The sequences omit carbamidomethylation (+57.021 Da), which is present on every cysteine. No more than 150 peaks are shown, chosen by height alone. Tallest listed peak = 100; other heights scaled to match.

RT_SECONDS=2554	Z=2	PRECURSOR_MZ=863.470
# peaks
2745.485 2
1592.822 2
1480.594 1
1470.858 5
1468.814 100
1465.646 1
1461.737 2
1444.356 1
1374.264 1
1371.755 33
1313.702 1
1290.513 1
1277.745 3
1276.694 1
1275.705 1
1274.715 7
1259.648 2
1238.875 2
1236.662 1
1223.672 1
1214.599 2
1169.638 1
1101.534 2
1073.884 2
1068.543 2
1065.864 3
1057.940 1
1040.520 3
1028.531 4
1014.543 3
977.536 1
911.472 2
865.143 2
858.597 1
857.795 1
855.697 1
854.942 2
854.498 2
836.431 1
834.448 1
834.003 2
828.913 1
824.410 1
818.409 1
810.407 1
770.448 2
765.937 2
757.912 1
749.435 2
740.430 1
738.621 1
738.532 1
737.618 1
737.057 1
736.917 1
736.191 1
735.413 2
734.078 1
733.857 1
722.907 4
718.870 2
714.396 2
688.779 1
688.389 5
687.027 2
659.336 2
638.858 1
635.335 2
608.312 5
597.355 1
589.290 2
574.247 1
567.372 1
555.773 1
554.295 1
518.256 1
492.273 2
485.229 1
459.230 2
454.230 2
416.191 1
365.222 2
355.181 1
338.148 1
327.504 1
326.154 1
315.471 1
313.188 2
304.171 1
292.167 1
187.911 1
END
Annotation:
y6	749.435
y8 +DL	977.536
y11 +PSI	1274.715
y12 +P	1371.755
y13 +P	1468.814
b3 +WAP	355.181
precursor-17^2+	854.942
internal-PPP	292.167
Candidate: WAPPPSIDLTNFLVR
Confidence in the match: 60%

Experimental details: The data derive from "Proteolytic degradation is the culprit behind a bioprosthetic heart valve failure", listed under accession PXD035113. The sample comes from Homo sapiens. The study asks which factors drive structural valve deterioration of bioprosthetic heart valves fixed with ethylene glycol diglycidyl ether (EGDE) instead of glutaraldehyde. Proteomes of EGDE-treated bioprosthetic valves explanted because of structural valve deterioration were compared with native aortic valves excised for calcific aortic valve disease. Proteins were digested with trypsin. These spectra were measured on maXis.